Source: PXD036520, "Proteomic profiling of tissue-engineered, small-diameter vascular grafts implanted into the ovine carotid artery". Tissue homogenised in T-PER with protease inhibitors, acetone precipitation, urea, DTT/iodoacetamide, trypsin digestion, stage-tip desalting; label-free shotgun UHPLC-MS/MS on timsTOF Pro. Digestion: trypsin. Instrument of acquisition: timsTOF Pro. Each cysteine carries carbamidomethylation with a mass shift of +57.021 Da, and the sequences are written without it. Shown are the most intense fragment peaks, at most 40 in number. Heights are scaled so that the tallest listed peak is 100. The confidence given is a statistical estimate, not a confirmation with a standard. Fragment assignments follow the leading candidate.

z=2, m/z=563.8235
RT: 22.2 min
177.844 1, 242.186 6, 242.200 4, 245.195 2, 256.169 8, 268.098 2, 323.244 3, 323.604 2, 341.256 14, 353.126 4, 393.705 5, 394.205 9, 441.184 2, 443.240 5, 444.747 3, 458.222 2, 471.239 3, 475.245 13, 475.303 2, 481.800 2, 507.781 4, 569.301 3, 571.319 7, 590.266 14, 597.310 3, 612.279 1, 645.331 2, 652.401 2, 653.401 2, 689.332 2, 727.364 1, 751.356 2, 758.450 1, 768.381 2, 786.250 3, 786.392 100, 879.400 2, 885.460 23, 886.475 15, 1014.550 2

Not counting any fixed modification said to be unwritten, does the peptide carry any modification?
No, none.

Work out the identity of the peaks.
- 475.25: y3 +WNR
- 590.27: y4 +D
- 689.33: y5 +V
- 786.39: y6 +P
- 393.71: y6++
- 885.46: y7 +V
- 443.24: y7++
- 242.19: b2 +IK
- 341.26: b3 +V
- 652.40: b6 +PVD
- 458.22: y3-NH3
- 768.38: y6-H2O
- 323.24: b3-H2O
- 612.28: internal PVDWN

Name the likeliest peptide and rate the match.
- IKVPVDWNR - 99%

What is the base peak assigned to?
The signal at m/z 786.392 corresponds to y6, namely the last 6 residues (PVDWNR), charge 1+.

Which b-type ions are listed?
b2, b3 and b6.